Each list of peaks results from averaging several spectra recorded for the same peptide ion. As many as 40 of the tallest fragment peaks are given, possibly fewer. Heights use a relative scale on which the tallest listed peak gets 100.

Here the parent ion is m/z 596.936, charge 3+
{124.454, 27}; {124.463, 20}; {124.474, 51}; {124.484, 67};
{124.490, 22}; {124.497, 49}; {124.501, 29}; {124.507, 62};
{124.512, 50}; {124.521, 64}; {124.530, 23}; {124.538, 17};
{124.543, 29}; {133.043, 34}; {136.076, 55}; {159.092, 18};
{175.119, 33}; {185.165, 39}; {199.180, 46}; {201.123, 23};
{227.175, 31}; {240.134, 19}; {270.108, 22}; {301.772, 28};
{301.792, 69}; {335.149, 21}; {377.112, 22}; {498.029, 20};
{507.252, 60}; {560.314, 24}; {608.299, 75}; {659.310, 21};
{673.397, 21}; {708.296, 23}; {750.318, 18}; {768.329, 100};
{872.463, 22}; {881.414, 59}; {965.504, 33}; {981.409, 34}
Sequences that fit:
  SSITDC[+57.0215]MIIC[+57.0215]TGTSSR (strong)
Intensity explained: 27%
Bond coverage: 5 of 15
Source protein: Ribosomal silencing factor RsfS (rsfS, P0AAT6)
Peak assignments: y7 (768.329), y6 (608.299), y5 (507.252), y8 (881.414), Imm-C(cam) (133.043), y1 (175.119), int(TDC[+57.0215]) (377.112), y7-H2O (750.318)

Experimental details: Taxon: Escherichia coli. MS2 fragmentation method: HCD.